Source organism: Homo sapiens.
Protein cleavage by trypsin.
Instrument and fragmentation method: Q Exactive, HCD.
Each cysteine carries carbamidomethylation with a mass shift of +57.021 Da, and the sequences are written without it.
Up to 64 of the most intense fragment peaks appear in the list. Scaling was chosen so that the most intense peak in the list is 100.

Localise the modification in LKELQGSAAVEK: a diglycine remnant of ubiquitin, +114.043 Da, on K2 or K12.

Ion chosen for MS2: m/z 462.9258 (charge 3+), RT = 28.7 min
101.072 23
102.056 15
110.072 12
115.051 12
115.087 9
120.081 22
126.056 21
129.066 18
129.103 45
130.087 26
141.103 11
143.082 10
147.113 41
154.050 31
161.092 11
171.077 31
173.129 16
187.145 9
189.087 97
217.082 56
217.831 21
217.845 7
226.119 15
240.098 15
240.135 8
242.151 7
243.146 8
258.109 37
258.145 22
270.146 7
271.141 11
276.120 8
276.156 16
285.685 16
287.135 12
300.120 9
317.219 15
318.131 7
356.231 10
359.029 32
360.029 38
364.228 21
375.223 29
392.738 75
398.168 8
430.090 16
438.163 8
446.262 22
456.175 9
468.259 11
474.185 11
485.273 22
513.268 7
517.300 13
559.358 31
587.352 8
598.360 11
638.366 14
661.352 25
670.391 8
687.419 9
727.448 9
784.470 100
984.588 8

Agreement with y1+ at 147.113, y3+ at 375.223 and y7+ at 661.352 is found for K2 but not for K12. The site is K2, and the peptide is written LK(+114.04)ELQGSAAVEK.

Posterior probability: 99%
Explained peaks: 147.113 is y1+; 276.156 is y2+; 375.223 is y3+; 446.262 is y4+; 517.300 is y5+; 661.352 is y7+; 356.231 is b2+; 485.273 is b3+; 598.360 is b4+; 129.103 is y1-H2O+; 130.087 is y1-NH3+; 258.145 is y2-H2O+; 101.072 is imm. Q; 102.056 is imm. E